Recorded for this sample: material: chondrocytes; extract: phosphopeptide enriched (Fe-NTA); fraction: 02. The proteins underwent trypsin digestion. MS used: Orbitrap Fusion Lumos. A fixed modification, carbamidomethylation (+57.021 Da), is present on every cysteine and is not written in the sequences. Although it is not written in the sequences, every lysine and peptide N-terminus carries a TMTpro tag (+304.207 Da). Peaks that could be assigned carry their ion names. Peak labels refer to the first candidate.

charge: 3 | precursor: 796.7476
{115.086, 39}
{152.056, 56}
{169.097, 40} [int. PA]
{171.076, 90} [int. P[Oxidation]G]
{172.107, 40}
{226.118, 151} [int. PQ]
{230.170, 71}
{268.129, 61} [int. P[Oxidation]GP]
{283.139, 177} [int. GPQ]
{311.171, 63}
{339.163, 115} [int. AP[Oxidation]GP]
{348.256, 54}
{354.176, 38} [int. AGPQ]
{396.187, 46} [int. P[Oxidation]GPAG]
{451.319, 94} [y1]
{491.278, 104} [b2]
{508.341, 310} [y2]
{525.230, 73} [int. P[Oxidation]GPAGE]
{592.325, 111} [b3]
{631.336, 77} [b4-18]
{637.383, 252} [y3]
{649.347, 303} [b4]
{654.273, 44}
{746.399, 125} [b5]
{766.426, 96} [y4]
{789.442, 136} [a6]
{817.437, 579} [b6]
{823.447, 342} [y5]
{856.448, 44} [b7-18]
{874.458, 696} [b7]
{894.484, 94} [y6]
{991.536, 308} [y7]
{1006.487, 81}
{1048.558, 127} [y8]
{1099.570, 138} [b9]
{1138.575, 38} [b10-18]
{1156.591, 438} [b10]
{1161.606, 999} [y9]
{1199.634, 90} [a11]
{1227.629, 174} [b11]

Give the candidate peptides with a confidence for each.
- GETGPAGPQGAP[Oxidation]GPAGEEGK, very likely

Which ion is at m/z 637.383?
The ion observed at m/z 637.383 is y3. It represents the last 3 residues (EGK), charge 1+.

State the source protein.
Collagen alpha-1(II) chain (Col2a1, P28481), residues 471 to 490.

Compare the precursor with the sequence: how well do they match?
The expected m/z is 796.7477, making the error -0.2 ppm.